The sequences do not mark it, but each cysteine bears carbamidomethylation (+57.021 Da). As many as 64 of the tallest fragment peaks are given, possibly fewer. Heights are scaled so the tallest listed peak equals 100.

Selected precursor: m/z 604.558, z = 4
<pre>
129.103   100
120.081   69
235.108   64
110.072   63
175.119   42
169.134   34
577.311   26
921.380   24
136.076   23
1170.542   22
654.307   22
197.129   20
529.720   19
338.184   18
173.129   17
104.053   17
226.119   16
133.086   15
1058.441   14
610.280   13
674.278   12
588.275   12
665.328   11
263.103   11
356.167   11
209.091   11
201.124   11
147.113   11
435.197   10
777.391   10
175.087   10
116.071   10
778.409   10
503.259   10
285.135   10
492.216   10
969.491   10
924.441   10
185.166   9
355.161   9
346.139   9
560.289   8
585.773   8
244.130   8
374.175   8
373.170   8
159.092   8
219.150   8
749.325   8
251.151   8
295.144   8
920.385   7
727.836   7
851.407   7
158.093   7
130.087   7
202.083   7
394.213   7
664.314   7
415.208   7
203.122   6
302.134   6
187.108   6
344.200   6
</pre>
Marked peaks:
175.119 → y1 +R
338.184 → y2 +Y
610.280 → y4 +EE[+14.0157]
1170.542 → y11
585.773 → y11^2+
654.307 → y12^2+ +H
727.836 → y13^2+ +F
924.441 → y16^2+ +FFV
244.130 → b2 +DK
158.093 → y1-NH3
226.119 → b2-H2O
202.083 → int GGS
344.200 → int PVF
394.213 → int VFF
110.072 → immonium H
120.081 → immonium F
136.076 → immonium Y
ID: DKKPVFFVFHGGSGSSKEE[+14.0157]YR - 0.20 / DKKPVFFVFHGGSGSSKE[+14.0157]EYR - 0.20
Same sequence; the site is what is uncertain.
Measured neutral mass: 2414.203 Da

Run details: Taxonomy: Neurospora crassa. The study asks how Neurospora crassa changes protein phosphorylation in the first minutes after sensing plant cell wall-related sugars. Sucrose-grown wild-type mycelium was starved briefly, then shifted for 2 min to D-galacturonic acid plus L-rhamnose, D-glucose, D-xylose, cellobiose or glucomannodextrins, or kept for 1 h without carbon, with 4 biological replicates. Global proteome and IMAC-enriched phosphoproteome were measured label-free. Protein cleavage by trypsin. The experiment used Q Exactive as its mass spectrometer.